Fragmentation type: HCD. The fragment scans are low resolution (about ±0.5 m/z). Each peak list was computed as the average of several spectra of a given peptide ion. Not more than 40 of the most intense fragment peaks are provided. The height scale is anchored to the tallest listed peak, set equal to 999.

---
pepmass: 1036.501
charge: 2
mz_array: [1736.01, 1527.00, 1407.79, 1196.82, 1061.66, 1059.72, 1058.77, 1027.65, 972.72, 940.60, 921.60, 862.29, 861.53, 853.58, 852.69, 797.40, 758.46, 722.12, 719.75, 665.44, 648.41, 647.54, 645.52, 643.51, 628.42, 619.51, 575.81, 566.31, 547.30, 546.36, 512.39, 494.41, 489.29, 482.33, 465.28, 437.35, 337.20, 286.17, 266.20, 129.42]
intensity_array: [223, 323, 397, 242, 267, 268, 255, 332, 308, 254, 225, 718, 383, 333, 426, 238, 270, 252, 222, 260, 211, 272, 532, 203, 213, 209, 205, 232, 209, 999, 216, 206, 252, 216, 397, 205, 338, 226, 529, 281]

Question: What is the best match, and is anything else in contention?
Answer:
  AGHAGATVGENWYIVGGGNNK (0.99)

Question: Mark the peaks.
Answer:
266.20 → b3
337.20 → b4
437.35 → a6
465.28 → b6
489.29 → y5
546.36 → y6
547.30 → y6 13C
566.31 → b7
628.42 → y7-NH3
645.52 → y7
647.54 → b8-H2O
665.44 → b8
758.46 → y8
921.60 → y9
972.72 → y19++
1027.65 → prec-H2O++
1407.79 → y13
1527.00 → b15
1736.01 → y17

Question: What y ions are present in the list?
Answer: y5, y6, y7, y8, y9, y13, y17 and y19.

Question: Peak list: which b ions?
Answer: b3, b4, b6, b7, b8 and b15.